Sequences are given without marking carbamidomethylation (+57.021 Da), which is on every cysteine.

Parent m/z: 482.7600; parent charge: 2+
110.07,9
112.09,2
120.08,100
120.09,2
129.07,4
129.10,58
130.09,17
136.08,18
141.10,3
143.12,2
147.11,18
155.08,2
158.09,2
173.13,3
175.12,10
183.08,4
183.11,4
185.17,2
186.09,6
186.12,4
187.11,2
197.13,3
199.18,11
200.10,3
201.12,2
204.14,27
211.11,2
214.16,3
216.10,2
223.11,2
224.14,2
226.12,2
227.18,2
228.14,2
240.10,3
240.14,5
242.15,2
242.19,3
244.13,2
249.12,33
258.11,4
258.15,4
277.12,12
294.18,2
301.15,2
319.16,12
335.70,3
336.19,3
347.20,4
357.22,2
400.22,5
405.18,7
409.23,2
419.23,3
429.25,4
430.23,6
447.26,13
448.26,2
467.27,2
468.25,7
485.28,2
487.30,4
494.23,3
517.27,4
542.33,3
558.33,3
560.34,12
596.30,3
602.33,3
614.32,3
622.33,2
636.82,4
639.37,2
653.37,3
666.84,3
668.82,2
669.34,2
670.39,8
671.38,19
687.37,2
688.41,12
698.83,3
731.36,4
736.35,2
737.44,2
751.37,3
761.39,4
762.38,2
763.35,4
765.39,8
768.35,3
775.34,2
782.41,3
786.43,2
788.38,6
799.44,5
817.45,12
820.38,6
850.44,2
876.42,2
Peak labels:
  147.11 y1 +K
  204.14 y2 +G
  319.16 y3 +D
  447.26 y4 +K
  560.34 y5 +L
  688.41 y6 +Q
  817.45 y7 +E
  409.23 y7++
  277.12 b2 +FE
  405.18 b3 +Q
  761.39 b6 +LKD
  129.10 y1-H2O
  130.09 y1-NH3
  186.12 y2-H2O
  187.11 y2-NH3
  301.15 y3-H2O
  429.25 y4-H2O
  430.23 y4-NH3
  670.39 y6-H2O
  671.38 y6-NH3
  335.70 y6-H2O++
  336.19 y6-NH3++
  799.44 y7-H2O
  400.22 y7-H2O++
  249.12 a2
  214.16 internal-QL-CO
  240.10 internal-EQ-H2O
  242.15 internal-QL
  242.19 internal-LK
  244.13 internal-KD
  258.11 internal-EQ
  485.28 internal-QLKD
  120.08 imm F
Rank 1: FEQLKDGK
Posterior probability: 0.99
Mods: none
Calculated mass: 963.5025 Da
Mass error: +3.0 ppm
Explained intensity: 64%
Cleavages seen: 7 of 7
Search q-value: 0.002
From protein: Plectin (PLEC, Q15149)
Measured neutral mass: 963.505 Da
Specificity: one end was not made by the enzyme

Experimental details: The sample analysed here came from Homo sapiens. Recorded for this sample: material: integrin adhesion complexes from keratinocytes; time: 72 h culture; extract: DTBP-crosslinked integrin adhesion complex isolation, in-gel trypsin digestion. Protease for the digest: trypsin. The experiment used Q Exactive HF as its mass spectrometer.